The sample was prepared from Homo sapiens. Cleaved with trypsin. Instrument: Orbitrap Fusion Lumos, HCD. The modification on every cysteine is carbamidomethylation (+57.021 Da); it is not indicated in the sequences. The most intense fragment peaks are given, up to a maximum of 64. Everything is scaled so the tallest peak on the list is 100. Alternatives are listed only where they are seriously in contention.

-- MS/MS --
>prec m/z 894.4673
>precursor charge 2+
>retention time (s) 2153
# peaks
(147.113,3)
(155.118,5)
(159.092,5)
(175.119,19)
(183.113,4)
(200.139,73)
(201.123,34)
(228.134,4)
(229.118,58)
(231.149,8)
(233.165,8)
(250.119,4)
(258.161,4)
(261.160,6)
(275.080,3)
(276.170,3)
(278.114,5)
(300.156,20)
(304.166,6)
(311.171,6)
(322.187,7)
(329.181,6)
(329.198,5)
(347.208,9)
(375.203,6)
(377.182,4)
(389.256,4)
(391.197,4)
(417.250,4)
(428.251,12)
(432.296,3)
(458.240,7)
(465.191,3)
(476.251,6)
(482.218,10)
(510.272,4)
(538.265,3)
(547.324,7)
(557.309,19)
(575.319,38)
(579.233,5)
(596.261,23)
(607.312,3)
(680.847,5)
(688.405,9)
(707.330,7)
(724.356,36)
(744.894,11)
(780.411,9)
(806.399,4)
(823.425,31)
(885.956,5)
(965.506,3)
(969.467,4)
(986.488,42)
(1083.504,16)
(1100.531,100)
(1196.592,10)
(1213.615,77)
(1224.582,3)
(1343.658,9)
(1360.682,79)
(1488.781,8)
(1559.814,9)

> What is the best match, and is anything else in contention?
VEAKFINYVKNCFR (very strong, 99%)

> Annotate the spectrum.
1100.531 (y8) | 1360.682 (y10) | 1213.615 (y9) | 200.139 (internal-AK) | 229.118 (b2) | 986.488 (y7) | 575.319 (b5) | 724.356 (y5) | 201.123 (a2) | 823.425 (y6) | 596.261 (y4) | 300.156 (b3) | 557.309 (b5-H2O) | 175.119 (y1) | 1083.504 (y8-NH3) | 428.251 (b4) | 744.894 (y11 2+) | 1196.592 (y9-NH3) | 482.218 (y3) | 347.208 (internal-AKF) | 688.405 (b6) | 780.411 (y12 2+) | 1559.814 (y12) | 1343.658 (y10-NH3) | 233.165 (internal-FI-CO) | 1488.781 (y11) | 547.324 (a5) | 707.330 (y5-NH3) | 322.187 (y2) | 311.171 (internal-EAK-H2O) | 261.160 (internal-FI) | 476.251 (internal-EAKF) | 375.203 (internal-FIN) | 329.181 (internal-EAK) | 680.847 (y10 2+) | 885.956 (precursor-NH3 2+) | 579.233 (y4-NH3) | 278.114 (internal-NY) | 377.182 (internal-NYV) | 228.134 (internal-IN) | 969.467 (y7-NH3) | 250.119 (internal-NY-CO) | 806.399 (y6-NH3) | 391.197 (internal-INY) | 389.256 (internal-KFI) | 538.265 (internal-FINY) | 276.170 (internal-KF) | 275.080 (internal-NC) | 965.506 (b8) | 465.191 (y3-NH3) | 607.312 (y9 2+)